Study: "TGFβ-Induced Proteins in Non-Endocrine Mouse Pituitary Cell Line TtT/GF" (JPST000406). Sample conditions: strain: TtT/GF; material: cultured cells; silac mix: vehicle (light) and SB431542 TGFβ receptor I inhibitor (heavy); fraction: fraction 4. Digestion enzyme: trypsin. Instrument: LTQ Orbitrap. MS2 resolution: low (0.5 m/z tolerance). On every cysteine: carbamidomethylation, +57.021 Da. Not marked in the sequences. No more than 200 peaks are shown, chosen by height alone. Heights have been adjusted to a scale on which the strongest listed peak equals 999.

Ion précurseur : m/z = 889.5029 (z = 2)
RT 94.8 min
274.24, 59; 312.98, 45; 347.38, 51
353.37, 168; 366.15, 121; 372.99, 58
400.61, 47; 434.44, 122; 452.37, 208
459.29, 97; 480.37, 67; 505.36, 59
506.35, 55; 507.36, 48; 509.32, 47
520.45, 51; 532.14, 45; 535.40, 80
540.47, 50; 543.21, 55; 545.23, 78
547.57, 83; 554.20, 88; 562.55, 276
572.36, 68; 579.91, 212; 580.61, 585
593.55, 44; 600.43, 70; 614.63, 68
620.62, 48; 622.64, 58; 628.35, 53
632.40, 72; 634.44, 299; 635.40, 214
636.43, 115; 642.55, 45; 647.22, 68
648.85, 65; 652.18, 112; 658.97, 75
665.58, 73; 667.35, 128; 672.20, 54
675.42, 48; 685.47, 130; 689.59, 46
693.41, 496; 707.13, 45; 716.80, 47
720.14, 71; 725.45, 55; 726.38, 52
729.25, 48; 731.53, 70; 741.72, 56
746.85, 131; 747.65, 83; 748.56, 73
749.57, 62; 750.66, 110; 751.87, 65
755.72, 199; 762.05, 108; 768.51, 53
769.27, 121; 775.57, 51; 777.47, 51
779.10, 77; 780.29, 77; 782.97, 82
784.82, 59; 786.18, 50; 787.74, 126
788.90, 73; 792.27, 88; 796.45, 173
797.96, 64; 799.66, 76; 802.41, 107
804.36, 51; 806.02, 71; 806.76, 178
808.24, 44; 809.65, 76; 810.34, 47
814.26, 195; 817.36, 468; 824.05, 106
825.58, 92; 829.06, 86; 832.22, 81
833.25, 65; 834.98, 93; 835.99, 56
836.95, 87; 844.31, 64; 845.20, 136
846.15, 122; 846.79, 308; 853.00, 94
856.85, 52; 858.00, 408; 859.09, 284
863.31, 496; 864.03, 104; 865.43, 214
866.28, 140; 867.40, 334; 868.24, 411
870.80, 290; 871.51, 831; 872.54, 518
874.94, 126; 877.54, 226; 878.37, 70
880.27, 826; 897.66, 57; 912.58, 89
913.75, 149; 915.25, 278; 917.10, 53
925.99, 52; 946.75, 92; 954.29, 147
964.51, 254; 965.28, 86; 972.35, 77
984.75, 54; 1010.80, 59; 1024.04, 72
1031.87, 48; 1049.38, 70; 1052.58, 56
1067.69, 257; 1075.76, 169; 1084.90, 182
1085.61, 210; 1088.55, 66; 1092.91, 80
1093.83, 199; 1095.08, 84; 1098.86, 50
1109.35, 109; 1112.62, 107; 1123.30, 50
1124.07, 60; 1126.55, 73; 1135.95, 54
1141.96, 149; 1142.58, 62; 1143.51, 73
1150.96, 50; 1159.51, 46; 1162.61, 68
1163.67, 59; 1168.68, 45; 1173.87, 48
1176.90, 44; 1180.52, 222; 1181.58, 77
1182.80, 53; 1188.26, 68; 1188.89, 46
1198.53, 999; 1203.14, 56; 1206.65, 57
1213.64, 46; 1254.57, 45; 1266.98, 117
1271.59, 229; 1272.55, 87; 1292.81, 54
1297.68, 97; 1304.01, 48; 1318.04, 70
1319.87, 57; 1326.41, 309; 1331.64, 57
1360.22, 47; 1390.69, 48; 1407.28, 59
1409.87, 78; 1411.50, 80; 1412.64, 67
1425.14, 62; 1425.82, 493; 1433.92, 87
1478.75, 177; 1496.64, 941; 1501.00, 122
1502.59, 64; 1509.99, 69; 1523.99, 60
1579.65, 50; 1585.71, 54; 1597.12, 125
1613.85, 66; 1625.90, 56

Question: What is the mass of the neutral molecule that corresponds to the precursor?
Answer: 1776.991 Da, which is the difference m/z − 1.00728 multiplied by 2.

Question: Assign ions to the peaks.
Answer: 452.37 -> y4; 693.41 -> y6 +IQ; 863.31 -> y8 +GL; 964.51 -> y9 +T; 1206.65 -> y11 +LE; 459.29 -> b4; 685.47 -> b6 +LL; 814.26 -> b7 +E; 915.25 -> b8 +T; 972.35 -> b9 +G; 1085.61 -> b10 +L; 1198.53 -> b11 +I; 1326.41 -> b12 +Q; 1425.82 -> b13 +V; 1496.64 -> b14 +A; 554.20 -> b5-H2O; 667.35 -> b6-H2O; 954.29 -> b9-H2O; 1180.52 -> b11-H2O; 1478.75 -> b14-H2O; 1579.65 -> b15-H2O; 880.27 -> precursor-H2O²⁺; 1181.58 -> b11-H2O isotope

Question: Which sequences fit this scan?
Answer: TVEELLETGLIQVATR[Label:13C(6)] 99%

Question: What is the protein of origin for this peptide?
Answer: Kinectin (Ktn1, Q61595), residues 749 to 764.

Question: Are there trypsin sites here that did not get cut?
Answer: None were missed.

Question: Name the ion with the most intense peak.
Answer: The peak at m/z 1198.53 is assigned to b11, which represents the first 11 residues (TVEELLETGLI), charge 1+.